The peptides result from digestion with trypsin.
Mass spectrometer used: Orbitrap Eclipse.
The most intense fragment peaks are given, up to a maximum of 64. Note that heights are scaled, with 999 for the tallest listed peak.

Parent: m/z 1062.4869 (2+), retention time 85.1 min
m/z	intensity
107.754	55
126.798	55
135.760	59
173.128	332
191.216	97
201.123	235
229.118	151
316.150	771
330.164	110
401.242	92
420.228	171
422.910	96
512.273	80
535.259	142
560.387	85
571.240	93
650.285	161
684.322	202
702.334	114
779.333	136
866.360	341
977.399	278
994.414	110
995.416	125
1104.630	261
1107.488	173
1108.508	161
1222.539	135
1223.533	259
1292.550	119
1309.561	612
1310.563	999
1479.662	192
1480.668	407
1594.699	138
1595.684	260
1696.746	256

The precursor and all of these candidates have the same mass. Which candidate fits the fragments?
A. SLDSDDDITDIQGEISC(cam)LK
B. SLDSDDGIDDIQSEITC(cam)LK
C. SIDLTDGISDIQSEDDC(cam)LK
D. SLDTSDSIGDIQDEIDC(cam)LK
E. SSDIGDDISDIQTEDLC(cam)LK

Answer: C
b and y ions with a match: 3 for A, 3 for B, 14 for C, 4 for D and 1 for E.

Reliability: 99%
Marked peaks:
ion	m/z
a2	173.128
b2	201.123
int. ID	229.118
b3	316.150
y3	420.228
b5-H2O	512.273
y4	535.259
y5	650.285
b7-H2O	684.322
b7	702.334
y6	779.333
y7	866.360
y8-NH3	977.399
y8	994.414
y8 isotope	995.416
y9	1107.488
y10	1222.539
y11-NH3	1292.550
y11	1309.561
y13	1479.662
y14	1594.699